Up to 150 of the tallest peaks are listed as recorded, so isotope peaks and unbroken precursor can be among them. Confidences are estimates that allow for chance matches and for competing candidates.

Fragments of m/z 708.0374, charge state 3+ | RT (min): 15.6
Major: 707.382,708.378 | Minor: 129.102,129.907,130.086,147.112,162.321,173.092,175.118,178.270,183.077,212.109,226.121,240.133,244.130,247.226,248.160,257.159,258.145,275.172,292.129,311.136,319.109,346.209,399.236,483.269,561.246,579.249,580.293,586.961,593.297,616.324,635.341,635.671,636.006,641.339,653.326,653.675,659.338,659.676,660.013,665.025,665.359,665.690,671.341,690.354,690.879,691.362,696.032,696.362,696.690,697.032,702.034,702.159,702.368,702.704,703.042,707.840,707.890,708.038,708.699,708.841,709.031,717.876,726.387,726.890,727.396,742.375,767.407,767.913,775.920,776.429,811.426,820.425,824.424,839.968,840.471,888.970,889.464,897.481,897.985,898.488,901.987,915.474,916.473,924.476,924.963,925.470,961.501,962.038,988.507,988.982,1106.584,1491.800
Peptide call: EAQDKVAVLSQNRAEHAQK [99%]
Elemental formula: C88H148N30O31 | Matched intensity: 33% | Bonds covered: 12 of 18 | Precursor neutral mass: 2121.090 Da | Order not fixed by the main ion series: L9-E15
Peak labels: y1-H2O at 129.102, y1-NH3 at 130.086, y1 at 147.112, a2 at 173.092, b2-H2O at 183.077, DK internal at 244.130, y2-H2O at 257.159, y2-NH3 at 258.145, y2 at 275.172, b3-H2O at 311.136, y3 at 346.209, y4 at 483.269, y11²⁺ at 641.339, b6-H2O at 653.326, y18³⁺ at 665.025, y18³⁺ 13C at 665.359, y18³⁺ 13C2 at 665.690, b6 at 671.341, y12²⁺ at 690.879, precursor-H2O³⁺ at 702.034, precursor-H2O³⁺ 13C at 702.368, precursor-H2O³⁺ 13C2 at 702.704, precursor-H2O³⁺ 13C3 at 703.042, precursor³⁺ at 708.038, y13-NH3²⁺ at 717.876, y13²⁺ at 726.387, y13²⁺ 13C at 726.890, y13²⁺ 13C2 at 727.396, b7 at 742.375, y14-NH3²⁺ at 767.407, y14-NH3²⁺ 13C at 767.913, y14²⁺ at 775.920, b15-H2O²⁺ at 811.426, b15²⁺ at 820.425, b8-NH3 at 824.424, y15²⁺ at 839.968, y15²⁺ 13C at 840.471, b16²⁺ at 888.970, b16²⁺ 13C at 889.464, y16²⁺ at 897.481, y16²⁺ 13C at 897.985, y16²⁺ 13C2 at 898.488, b17-H2O²⁺ at 915.474, b17²⁺ at 924.476, y17²⁺ at 961.501, b18²⁺ at 988.507

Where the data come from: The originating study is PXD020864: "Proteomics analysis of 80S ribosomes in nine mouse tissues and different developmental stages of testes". The sample was obtained from Mus musculus. The sample: material: liver; time: adult; extract: 80S ribosome (monosome) proteins. Proteolysis: trypsin. Acquisition details: instrument Orbitrap Fusion Lumos, fragmentation HCD.